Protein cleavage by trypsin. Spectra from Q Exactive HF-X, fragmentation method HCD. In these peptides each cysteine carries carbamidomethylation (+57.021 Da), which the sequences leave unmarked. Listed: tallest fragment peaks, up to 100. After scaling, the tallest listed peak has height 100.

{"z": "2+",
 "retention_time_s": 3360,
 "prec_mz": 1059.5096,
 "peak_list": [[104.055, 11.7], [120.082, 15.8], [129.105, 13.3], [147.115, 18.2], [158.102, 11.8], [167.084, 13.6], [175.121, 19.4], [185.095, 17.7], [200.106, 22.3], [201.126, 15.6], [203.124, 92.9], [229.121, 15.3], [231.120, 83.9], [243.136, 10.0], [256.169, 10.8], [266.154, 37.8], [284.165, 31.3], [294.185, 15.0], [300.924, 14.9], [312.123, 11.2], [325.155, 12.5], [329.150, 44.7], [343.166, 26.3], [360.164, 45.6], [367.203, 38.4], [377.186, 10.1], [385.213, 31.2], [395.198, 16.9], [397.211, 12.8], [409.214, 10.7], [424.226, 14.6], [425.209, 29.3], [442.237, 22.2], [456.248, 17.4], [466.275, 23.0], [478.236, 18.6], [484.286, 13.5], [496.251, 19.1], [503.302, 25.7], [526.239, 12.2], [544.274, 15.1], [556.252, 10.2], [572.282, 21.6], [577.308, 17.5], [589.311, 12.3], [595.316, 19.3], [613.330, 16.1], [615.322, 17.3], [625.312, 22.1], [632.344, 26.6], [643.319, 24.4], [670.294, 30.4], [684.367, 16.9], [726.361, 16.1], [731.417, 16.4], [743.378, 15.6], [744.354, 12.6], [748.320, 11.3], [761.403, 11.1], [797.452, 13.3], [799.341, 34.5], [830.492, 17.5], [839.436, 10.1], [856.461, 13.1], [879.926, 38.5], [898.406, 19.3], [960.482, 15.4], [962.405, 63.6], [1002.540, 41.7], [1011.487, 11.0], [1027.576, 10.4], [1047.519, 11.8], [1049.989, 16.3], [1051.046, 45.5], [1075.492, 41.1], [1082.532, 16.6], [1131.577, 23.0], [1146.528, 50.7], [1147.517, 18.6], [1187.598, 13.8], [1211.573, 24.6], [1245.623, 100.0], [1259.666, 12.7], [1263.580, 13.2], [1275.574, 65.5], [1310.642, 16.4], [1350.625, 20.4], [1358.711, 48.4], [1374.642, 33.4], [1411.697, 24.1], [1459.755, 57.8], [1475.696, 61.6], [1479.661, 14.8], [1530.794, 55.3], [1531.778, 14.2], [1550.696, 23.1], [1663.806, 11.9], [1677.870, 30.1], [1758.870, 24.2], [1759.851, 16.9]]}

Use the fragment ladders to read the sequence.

The 2+ precursor ion, m/z 1059.5096, has neutral mass 2117.005 Da.

y ions in order from the C-terminus, measured from water plus a proton (19.018):
y1 147.115: +128.097 = K
y2 294.185: +147.070 = F
y3 409.214: +115.029 = D
y4 556.252: +147.038 = M(+15.99)
y5 670.294: +114.042 = N
y6 799.341: +129.047 = E
y7 962.405: +163.064 = Y
y8 1075.492: +113.087 = L/I
y9 1146.528: +71.036 = A
y10 1275.574: +129.046 = E
y11 1374.642: +99.068 = V
y12 1475.696: +101.054 = T
Remaining mass between the last y ion and MH+: 642.32 = a stretch of undetermined residues

b series, N-terminal end first, starting from the mass of a proton (1.007):
b2 231.120: +230.113 = a gap consistent with M + V
b3 360.164: +129.044 = E
b? 643.319: +283.155 = a stretch of undetermined residues

Together the steps give <gap 230.113>E<gap 283.155>TVEALYENM[Oxidation]DFK, with each open stretch written as its mass. Any L could be I.

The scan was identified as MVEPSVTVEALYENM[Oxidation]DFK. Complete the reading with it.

230.113: MV, 230.109 by calculation
283.155: PSV, 283.153 by calculation
Peptide mass: 2116.970 Da (calculated).

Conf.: 99%
Ion assignments: 203.124 [a2]; 231.120 [b2]; 1275.574 [y10]; 962.405 [y7]; 1475.696 [y12]; 1146.528 [y9]; 360.164 [b3]; 1075.492 [y8]; 879.926 [y15²⁺]; 266.154 [PSV-H2O internal]; 799.341 [y6]; 1374.642 [y11]; 284.165 [PSV internal]; 385.213 [PSVT internal]; 670.294 [y5]; 1211.573 [y10-CH4SO]; 643.319 [b6]; 1411.697 [y12-CH4SO]; 625.312 [b6-H2O]; 898.406 [y7-CH4SO]; 147.115 [y1]; 615.322 [a6]; 1082.532 [y9-CH4SO]; 1310.642 [y11-CH4SO]; 726.361 [b7-H2O]; 613.330 [PSVTVE internal]; 120.082 [imm F]; 294.185 [y2]; 484.286 [PSVTV internal]; 129.105 [y1-H2O]; 526.239 [b5-H2O]; 104.055 [imm M]; 1011.487 [y8-CH4SO]; 409.214 [y3]; 556.252 [y4]
Apparently also in the isolation window: QAELFATINEGDVVEGTVAR, 2+, precursor 1060.05. Ions: 175.121 [y1]; 200.106 [b2]; 329.150 [b3]; 442.237 [b4]; 503.302 [y5]; 632.344 [y6]; 731.417 [y7]; 1002.540 [y10]; 1131.577 [y11]; 1245.623 [y12]; 1358.711 [y13]; 1459.755 [y14]; 1530.794 [y15]; 1677.870 [y16]